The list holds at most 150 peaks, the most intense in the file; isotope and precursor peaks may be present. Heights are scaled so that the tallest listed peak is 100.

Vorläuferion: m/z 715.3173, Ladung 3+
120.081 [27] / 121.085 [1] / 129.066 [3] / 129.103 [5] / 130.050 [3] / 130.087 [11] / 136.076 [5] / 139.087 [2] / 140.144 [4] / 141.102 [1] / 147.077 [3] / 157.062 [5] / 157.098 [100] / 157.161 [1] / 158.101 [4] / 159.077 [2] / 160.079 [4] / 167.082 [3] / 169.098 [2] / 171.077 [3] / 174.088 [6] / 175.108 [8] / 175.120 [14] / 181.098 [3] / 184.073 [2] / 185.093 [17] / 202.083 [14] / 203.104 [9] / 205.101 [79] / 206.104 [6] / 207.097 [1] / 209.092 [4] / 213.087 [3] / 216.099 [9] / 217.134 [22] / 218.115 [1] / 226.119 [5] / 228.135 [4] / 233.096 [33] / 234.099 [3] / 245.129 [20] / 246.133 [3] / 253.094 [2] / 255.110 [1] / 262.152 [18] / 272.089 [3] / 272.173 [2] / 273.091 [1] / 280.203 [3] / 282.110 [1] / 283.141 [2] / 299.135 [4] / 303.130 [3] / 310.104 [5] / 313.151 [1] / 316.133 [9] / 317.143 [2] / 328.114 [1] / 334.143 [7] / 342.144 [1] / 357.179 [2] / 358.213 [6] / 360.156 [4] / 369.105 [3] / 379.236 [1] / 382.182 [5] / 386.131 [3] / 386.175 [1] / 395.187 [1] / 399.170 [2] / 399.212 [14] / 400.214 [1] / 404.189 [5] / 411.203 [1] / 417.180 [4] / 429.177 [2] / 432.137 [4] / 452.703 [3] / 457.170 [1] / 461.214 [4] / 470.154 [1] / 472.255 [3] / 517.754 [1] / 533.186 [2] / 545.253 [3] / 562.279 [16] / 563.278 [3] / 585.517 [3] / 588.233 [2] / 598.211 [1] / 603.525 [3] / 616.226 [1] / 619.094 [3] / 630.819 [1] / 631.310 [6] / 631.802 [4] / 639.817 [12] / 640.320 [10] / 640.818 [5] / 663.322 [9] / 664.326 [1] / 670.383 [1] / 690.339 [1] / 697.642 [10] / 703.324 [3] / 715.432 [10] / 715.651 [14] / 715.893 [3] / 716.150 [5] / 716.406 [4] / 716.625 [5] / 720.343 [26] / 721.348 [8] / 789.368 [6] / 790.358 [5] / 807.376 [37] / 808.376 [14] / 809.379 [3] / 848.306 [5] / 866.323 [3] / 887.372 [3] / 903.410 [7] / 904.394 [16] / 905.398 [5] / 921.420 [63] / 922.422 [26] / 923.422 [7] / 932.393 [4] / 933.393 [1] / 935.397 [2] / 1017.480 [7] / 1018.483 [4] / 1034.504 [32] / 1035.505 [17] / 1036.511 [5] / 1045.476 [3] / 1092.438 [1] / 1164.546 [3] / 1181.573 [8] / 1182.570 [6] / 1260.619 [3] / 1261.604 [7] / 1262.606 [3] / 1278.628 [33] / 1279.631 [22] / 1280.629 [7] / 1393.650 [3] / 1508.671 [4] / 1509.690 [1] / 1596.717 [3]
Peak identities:
175.120	y1
262.152	y2
399.212	y3
562.279	y4
663.322	y5
720.343	y6
807.376	y7
404.189	y7++
921.420	y8
461.214	y8++
1034.504	y9
517.754	y9++
1181.573	y10
1278.628	y11
639.817	y11++
1393.650	y12
1508.671	y13
233.096	b2
334.143	b3
866.323	b8
382.182	y3-NH3
545.253	y4-NH3
703.324	y6-NH3
789.368	y7-H2O
790.358	y7-NH3
395.187	y7-H2O++
903.410	y8-H2O
904.394	y8-NH3
452.703	y8-NH3++
1017.480	y9-NH3
1164.546	y10-NH3
1260.619	y11-H2O
1261.604	y11-NH3
316.133	b3-H2O
417.180	b4-H2O
848.306	b8-H2O
1092.438	b10-H2O
205.101	a2
159.077	internal-GT
174.088	internal-NS-CO
175.108	internal-TT-CO
184.073	internal-NS-H2O
185.093	internal-DP-CO
202.083	internal-NS
203.104	internal-TT
213.087	internal-DP
216.099	internal-TN
217.134	internal-PF-CO
228.135	internal-LN
245.129	internal-PF
303.130	internal-TNS
310.104	internal-S(fo)DP-H2O
328.114	internal-S(fo)DP
358.213	internal-PFL
360.156	internal-DPF
432.137	internal-NSS(fo)D
472.255	internal-PFLN
120.081	immonium F
136.076	immonium Y
121.085	immonium F iso1
206.104	a2 iso1
234.099	b2 iso1
246.133	internal-PF iso1
400.214	y3 iso1
563.278	y4 iso1
640.320	y11++ iso1
640.818	y11++ iso2
664.326	y5 iso1
721.348	y6 iso1
808.376	y7 iso1
809.379	y7 iso2
905.398	y8-NH3 iso1
922.422	y8 iso1
923.422	y8 iso2
1018.483	y9-NH3 iso1
1035.505	y9 iso1
1036.511	y9 iso2
1182.570	y10 iso1
1262.606	y11-NH3 iso1
1279.631	y11 iso1
1280.629	y11 iso2
Match: TMTTNSS(fo)DPFLNSGTYHSR [0.65]; alternatively TMTTNS(fo)SDPFLNSGTYHSR [0.20]
The fragments leave the site open.

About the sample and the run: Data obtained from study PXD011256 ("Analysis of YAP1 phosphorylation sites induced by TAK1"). This sample is of Homo sapiens origin. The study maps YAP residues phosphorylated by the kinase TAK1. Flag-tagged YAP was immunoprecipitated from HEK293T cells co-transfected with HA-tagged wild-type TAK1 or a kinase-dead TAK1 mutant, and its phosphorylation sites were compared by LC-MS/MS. The sample: strain: HEK293T; material: cells; genotype: Flag-YAP with HA-TAK1 kinase-dead overexpression; extract: anti-Flag immunoprecipitate (YAP). The digesting enzyme was trypsin. Fragment spectra were generated by HCD and measured on LTQ Orbitrap Elite.